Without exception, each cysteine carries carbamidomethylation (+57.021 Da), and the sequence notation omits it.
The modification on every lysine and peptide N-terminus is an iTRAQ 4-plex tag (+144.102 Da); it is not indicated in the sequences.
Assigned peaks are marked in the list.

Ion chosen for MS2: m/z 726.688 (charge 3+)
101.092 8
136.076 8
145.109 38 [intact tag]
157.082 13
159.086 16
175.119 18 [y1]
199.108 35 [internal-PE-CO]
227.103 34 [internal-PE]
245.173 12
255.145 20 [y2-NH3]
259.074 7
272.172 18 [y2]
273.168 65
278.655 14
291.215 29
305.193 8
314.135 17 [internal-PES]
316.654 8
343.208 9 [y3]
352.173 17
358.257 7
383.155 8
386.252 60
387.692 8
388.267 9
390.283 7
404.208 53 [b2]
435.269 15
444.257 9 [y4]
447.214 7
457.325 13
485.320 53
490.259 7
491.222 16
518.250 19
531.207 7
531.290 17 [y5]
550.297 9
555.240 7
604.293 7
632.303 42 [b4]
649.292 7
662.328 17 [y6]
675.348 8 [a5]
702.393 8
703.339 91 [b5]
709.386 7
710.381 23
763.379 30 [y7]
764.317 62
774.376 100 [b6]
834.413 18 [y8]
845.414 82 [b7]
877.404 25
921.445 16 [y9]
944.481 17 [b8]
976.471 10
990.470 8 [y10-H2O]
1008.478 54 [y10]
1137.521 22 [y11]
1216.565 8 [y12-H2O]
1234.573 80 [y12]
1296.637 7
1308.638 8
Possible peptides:
  VCPMAAAVPESSATMSTAPR, very strong
Modifications: only the fixed ones; Monoisotopic mass: 2177.0401 Da; Share of listed intensity explained: 58%; Bonds covered: 17 of 19; Organism: Mus musculus

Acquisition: Taxonomy: Mus musculus. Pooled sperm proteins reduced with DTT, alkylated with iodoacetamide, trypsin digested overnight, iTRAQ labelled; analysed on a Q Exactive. Sample conditions: material: sperm; itraq mix: Cmtm4 knockout and wild type. Digestion: trypsin. The instrument used was Q Exactive.